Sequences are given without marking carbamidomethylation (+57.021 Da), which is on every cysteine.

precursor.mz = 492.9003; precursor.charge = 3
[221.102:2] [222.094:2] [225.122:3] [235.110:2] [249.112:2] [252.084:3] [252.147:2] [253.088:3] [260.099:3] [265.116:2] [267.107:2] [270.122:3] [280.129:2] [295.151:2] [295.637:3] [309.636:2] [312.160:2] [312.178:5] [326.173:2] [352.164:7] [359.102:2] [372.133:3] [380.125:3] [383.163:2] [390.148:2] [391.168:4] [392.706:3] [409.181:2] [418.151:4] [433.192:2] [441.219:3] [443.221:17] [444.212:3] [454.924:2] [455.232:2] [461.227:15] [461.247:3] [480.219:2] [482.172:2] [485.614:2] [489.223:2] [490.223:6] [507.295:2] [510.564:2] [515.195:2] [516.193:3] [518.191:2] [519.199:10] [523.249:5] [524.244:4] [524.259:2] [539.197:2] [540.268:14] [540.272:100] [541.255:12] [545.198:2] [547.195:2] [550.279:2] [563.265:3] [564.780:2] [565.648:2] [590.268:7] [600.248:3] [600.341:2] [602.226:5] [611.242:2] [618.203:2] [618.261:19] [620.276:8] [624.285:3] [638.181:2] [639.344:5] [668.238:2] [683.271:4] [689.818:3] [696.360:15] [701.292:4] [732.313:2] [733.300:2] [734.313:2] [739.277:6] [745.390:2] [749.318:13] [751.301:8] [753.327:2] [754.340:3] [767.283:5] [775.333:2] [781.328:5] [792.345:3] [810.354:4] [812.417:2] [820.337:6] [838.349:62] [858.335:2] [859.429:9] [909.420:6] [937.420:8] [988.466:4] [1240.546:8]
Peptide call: VHDHEYGVPMHR
Match confidence: almost certain, 99%
Other candidates: nothing close
Molecular formula: C64H93N21O18S
Precursor mass error: +4.2 ppm
Intensity explained: 60%
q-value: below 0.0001
Neutral mass: 1475.679 Da
Residues the ladder does not order: V1-H2, H11-R12
Explained peaks: 312.178 [y2] | 443.221 [y3] | 540.272 [y4] | 639.344 [y5] | 696.360 [y6] | 859.429 [y7] | 988.466 [y8] | 563.265 [y9 2+] | 1240.546 [y10] | 352.164 [b3] | 489.223 [b4] | 618.261 [b5] | 309.636 [b5 2+] | 781.328 [b6] | 391.168 [b6 2+] | 838.349 [b7] | 937.420 [b8] | 295.151 [y2-NH3] | 523.249 [y4-NH3] | 600.248 [b5-H2O] | 820.337 [b7-H2O] | 461.227 [a4] | 590.268 [a5] | 810.354 [a7] | 909.420 [a8] | 519.199 [internal-HDHE] | 545.198 [internal-DHEY]

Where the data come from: The sample originates from Adineta vaga. Sample conditions: material: whole animal soluble protein extract. Proteolysis was carried out with trypsin. The mass spectrometer used for acquisition was timsTOF Pro.